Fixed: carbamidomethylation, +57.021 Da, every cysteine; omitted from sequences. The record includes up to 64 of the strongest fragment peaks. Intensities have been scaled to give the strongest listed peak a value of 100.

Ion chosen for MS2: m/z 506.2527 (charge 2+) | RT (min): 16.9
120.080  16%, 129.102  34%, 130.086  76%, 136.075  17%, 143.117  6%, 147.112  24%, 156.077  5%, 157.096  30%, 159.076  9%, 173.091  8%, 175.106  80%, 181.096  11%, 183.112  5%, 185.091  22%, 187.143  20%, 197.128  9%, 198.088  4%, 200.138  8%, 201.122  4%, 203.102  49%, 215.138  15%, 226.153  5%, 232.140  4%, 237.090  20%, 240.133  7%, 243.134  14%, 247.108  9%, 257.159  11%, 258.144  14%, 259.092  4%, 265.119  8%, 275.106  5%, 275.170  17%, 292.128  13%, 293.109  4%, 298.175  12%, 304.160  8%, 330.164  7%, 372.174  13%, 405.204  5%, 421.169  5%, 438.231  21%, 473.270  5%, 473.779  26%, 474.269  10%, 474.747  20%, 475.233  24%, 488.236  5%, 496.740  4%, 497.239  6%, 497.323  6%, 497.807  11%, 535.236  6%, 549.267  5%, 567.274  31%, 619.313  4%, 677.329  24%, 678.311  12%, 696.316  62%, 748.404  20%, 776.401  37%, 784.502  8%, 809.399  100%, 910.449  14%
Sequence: TTLEEYQK - 0.99
Mods: none
Elemental formula: C44H70N10O17
Theoretical neutral mass: 1010.4920 Da
Explained intensity: 65%
Bond coverage: 7 of 7
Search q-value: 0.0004
Species: Caenorhabditis elegans
Neutral mass: 1010.491 Da
Order not shown by the fragments: none
Ions assigned:
- y1-18, 129.102
- y1-17, 130.086
- imm. Y, 136.075
- y1, 147.112
- a2, 175.106
- b2-18, 185.091
- TL-28 internal, 187.143
- TL-18 internal, 197.128
- b2, 203.102
- TL internal, 215.138
- LE internal, 243.134
- y2-18, 257.159
- y2-17, 258.144
- EE internal, 259.092
- EY-28 internal, 265.119
- y2, 275.170
- YQ internal, 292.128
- EY internal, 293.109
- b3-18, 298.175
- LEE internal, 372.174
- y6^2, 405.204
- EYQ internal, 421.169
- y3, 438.231
- LEEY internal, 535.236
- y4-18, 549.267
- y4, 567.274
- y5-18, 678.311
- y5, 696.316
- y6, 809.399
- y7, 910.449

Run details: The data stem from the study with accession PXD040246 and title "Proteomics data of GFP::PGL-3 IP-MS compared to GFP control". Derived from Caenorhabditis elegans. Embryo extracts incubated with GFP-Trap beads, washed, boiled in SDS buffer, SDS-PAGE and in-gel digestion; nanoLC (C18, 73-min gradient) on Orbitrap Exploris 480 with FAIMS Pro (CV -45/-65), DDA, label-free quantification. Experimental condition: material: embryos; treatment: heat stress (26 °C); extract: GFP-Trap immunoprecipitation. Digestion enzyme: trypsin. Peptides were fragmented with HCD and the spectra were recorded on Orbitrap Exploris 480.